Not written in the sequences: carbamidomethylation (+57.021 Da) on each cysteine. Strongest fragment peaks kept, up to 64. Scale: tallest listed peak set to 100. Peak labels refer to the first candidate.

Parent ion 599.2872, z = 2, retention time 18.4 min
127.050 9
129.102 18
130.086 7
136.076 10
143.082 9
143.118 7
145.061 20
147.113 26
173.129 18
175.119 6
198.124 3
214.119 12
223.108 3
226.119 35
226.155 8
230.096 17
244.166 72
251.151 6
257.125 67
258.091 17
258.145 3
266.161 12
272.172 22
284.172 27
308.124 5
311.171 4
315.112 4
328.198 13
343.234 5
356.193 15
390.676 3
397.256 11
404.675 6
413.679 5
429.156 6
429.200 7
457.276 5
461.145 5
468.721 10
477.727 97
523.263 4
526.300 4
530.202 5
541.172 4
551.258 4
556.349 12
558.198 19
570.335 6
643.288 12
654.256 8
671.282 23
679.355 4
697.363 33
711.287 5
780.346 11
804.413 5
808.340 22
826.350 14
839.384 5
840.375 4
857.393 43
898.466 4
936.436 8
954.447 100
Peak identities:
954.447  y8
477.727  y8 2+
857.393  y7
226.119  b2-H2O
697.363  y6
284.172  y2
147.113  y1
671.282  PCGNEL internal
145.061  b1
558.198  PCGNE internal
129.102  y1-H2O
230.096  PC-CO internal
258.091  PC internal
266.161  y2-H2O
397.256  y3
468.721  y8-H2O 2+
936.436  y8-H2O
130.086  y1-NH3
429.200  y7 2+
429.156  PCGN internal
251.151  LH internal
461.145  CGNE internal
839.384  y7-H2O
315.112  PCG internal
840.375  y7-NH3
526.300  y4
679.355  y6-H2O
Ranking: {"(carb)-TVPCGNELHK": "secure"}
PTMs: carbamylation on the N-terminus | Elemental formula: C49H80N16O17S | Calculated mass: 1196.5608 Da | Mass error: -0.8 ppm | Share of listed intensity explained: 57% | Backbone bonds with an ion: 8 of 9 | Measured neutral mass: 1196.560 Da | Residues whose order the peaks leave open: G5-N6

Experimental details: The sample analysed here came from Homo sapiens. Sample conditions: clinical group: histologically normal; time: adult; material: monocytes; extract: basic reversed-phase peptide fractionation; method: basic reversed-phase fractionation, LTQ Orbitrap Elite; fraction: 14. The peptides come from proteins digested with trypsin. Ion dissociation was performed by HCD.